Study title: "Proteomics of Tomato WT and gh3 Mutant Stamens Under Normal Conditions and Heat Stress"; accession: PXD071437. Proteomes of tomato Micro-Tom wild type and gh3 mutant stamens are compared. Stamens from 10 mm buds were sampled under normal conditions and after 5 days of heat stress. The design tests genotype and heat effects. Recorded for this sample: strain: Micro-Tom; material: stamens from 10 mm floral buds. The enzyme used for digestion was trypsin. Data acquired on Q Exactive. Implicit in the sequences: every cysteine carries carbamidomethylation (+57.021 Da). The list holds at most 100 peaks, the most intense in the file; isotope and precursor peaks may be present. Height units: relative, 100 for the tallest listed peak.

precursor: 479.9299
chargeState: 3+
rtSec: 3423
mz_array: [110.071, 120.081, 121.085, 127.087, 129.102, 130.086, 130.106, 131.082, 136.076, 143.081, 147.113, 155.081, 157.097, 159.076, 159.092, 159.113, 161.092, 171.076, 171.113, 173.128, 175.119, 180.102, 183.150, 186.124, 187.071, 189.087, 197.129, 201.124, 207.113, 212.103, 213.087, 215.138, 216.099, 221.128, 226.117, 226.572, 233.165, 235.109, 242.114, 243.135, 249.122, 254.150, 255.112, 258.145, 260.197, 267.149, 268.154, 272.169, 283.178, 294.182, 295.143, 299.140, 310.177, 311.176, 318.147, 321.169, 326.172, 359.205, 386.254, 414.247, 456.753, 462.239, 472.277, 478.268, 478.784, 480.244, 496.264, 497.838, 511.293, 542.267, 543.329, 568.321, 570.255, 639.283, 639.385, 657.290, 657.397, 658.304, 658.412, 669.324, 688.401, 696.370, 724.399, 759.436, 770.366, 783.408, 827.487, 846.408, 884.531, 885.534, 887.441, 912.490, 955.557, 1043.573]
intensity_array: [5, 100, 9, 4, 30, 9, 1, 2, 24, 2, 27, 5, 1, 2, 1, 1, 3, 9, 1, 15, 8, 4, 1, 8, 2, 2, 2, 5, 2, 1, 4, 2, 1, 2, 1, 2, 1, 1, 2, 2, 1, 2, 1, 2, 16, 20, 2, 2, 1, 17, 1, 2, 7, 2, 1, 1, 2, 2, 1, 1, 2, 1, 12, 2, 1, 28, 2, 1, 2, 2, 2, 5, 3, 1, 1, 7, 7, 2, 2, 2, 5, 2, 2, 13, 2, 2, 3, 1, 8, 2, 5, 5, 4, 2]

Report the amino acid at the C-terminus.
Lysine, symbol K.

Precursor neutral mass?
From (m/z − 1.00728) × 3 we get 1436.768 Da.

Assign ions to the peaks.
147.113: y1
260.197: y2
472.277: y4
657.397: y6
827.487: y8
414.247: y8++
884.531: y9
955.557: y10
295.143: b2
129.102: y1-H2O
130.086: y1-NH3
639.385: y6-H2O
267.149: a2
131.082: internal SA-CO
159.076: internal SA
161.092: internal TS-CO
171.076: internal TS-H2O
171.113: internal GL
186.124: internal GK
189.087: internal TS
213.087: internal PD
216.099: internal SAG
221.128: internal FT-CO
249.122: internal FT
283.178: internal GKP
326.172: internal PDI
120.081: Imm-F
121.085: Imm-F 13C
130.106: y1-H2O 13C
268.154: a2 13C
885.534: y9 13C

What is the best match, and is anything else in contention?
FFTSAGGLGKPDIK
Probability correct: 0.99
Lower-ranked matches: none